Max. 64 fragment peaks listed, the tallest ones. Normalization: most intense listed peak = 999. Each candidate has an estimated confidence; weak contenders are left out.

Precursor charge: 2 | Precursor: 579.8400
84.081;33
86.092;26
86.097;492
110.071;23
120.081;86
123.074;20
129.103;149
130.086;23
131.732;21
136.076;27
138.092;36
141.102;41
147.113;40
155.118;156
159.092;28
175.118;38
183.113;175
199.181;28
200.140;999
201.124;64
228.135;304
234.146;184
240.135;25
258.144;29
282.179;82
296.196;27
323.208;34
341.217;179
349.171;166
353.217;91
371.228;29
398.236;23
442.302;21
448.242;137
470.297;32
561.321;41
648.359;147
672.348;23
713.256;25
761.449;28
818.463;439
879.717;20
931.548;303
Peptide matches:
* NLLGLSLVDSK (confident)
Mods: none
Chemical formula: C51H91N13O17
Calculated mass: 1157.6656 Da
Precursor mass error: -0.1 ppm
Matched intensity: 83%
Backbone bonds with an ion: 9 of 10
Measured neutral mass: 1157.665 Da
Peak annotations: y1+ +K = 147.113, y2+ +S = 234.146, y3+ +D = 349.171, y4+ +V = 448.242, y5+ +L = 561.321, y6+ +S = 648.359, y7+ +L = 761.449, y8+ +G = 818.463, y9+ +L = 931.548, b2+ +NL = 228.135, b3+ +L = 341.217, b4+ +G = 398.236, y1-H2O+ = 129.103, y1-NH3+ = 130.086, b3-H2O+ = 323.208, a2+ = 200.140, int(LS-H2O) = 183.113, int(LS) = 201.124, int(GLS-H2O) = 240.135, int(GLS) = 258.144, int(LGLS) = 371.228, immonium K-NH3 = 84.081, immonium L/I = 86.097

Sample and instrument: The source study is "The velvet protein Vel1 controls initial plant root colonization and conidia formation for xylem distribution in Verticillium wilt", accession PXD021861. Sample: Verticillium dahliae JR2. Proteolysis was carried out with trypsin. Measured on Q Exactive HF. Fragments with a clear isotope pattern were recalculated as singly charged ions.